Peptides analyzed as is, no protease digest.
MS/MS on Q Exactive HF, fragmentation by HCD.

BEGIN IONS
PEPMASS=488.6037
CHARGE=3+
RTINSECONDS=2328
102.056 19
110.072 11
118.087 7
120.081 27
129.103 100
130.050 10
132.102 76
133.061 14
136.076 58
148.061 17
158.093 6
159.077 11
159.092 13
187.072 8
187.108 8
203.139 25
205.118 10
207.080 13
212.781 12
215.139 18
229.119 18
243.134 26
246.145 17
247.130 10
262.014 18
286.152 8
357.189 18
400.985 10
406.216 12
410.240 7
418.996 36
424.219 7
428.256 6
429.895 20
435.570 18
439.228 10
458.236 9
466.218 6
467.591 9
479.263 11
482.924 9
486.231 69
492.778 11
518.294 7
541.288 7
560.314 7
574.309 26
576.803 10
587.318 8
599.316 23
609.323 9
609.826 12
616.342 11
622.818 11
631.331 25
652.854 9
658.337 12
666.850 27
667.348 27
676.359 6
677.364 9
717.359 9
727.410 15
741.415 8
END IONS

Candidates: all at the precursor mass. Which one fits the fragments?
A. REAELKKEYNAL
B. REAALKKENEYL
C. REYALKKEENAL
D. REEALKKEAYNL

Option A, REAELKKEYNAL.

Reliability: 99%
Peaks accounted for:
- 102.056: imm(E)
- 132.102: y1
- 136.076: imm(Y)
- 203.139: y2
- 286.152: b2
- 357.189: b3
- 428.256: b7^2+
- 458.236: a4
- 482.924: prec-17^3+
- 486.231: b4
- 492.778: b8^2+
- 574.309: b9^2+
- 599.316: b5
- 622.818: b10-17^2+
- 631.331: b10^2+
- 658.337: b11-17^2+
- 666.850: b11^2+
- 667.348: b11^2+ 13C
- 727.410: b6